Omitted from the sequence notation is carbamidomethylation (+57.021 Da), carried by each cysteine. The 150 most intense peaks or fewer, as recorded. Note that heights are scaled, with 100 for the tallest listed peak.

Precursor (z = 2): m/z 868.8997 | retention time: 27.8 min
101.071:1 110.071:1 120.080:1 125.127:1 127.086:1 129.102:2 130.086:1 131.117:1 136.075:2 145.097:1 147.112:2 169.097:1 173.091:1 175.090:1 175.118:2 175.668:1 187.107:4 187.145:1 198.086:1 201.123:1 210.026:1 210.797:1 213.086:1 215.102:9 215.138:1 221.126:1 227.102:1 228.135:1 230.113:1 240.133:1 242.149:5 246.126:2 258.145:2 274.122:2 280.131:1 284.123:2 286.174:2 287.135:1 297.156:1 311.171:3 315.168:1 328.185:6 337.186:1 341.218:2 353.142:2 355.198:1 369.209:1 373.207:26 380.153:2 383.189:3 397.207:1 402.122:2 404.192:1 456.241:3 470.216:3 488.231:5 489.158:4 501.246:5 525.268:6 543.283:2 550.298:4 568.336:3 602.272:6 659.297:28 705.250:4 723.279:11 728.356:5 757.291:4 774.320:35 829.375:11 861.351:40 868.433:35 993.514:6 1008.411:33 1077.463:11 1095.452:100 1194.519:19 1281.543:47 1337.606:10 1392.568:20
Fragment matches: 101.071 Imm-Q | 120.080 Imm-F | 129.102 y1-H2O | 130.086 y1-NH3 | 147.112 y1 | 187.107 a2 | 213.086 int(DP) | 215.102 b2 | 227.102 int(PE) | 242.149 int(LQ) | 258.145 y2-H2O | 328.185 b3 | 341.218 int(VLQ) | 355.198 y3-H2O | 373.207 y3 | 402.122 int(N[Deamidated]GND) | 456.241 b4 | 470.216 y4-H2O | 488.231 y4 | 525.268 b5-H2O | 543.283 b5 | 602.272 y5 | 659.297 y6 | 757.291 y7-NH3 | 774.320 y7 | 861.351 y8 | 1008.411 y9 | 1095.452 y10 | 1194.519 y11 | 1281.543 y12 | 1392.568 y13-NH3
Rank 1: DVLQSVSFSN[Deamidated]GNDPEK, confident
PTMs: deamidation on N10; Theoretical neutral mass: 1735.7901 Da; Mass error: -3.0 ppm; Intensity explained: 73%; Order not shown by the fragments: D1-V2, P14-E15

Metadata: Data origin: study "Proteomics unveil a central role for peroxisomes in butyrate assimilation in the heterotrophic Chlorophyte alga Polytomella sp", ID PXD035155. The specimen is from Polytomella sp. SAG 198.80. Experimental condition: strain: SAG 198.80; material: cells; medium: HBP medium with butyrate (1 gC/L); time: exponential growth phase. The sample was digested using trypsin. What were the spectra measured on? Q Exactive HF.